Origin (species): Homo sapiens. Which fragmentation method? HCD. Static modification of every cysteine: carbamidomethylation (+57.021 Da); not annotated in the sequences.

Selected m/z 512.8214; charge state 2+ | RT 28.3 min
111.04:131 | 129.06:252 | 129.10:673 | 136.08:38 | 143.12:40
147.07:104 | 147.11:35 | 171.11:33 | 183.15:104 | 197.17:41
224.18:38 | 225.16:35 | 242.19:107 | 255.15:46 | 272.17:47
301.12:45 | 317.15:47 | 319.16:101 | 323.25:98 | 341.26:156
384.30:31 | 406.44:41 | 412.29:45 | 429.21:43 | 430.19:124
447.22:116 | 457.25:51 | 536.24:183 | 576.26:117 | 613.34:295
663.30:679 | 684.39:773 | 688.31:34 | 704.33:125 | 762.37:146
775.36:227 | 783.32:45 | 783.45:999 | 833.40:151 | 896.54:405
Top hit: KLVAVGGQPR
Confidence in the match: 0.99
PTMs: none | Calculated mass: 1023.6189 Da | Precursor mass error: +9.1 ppm | Bond coverage: 6 of 9 | Neutral mass: 1023.628 Da
Explained peaks: y2 +PR 272.17, y4 +GQ 457.25, y6 +VG 613.34, y7 +A 684.39, y8 +V 783.45, y9 +L 896.54, b2 +KL 242.19, b3 +V 341.26, b4 +A 412.29, y2-NH3 255.15, b2-H2O 224.18, b2-NH3 225.16, b3-H2O 323.25, a4 384.30, VA-CO internal 143.12, VA internal 171.11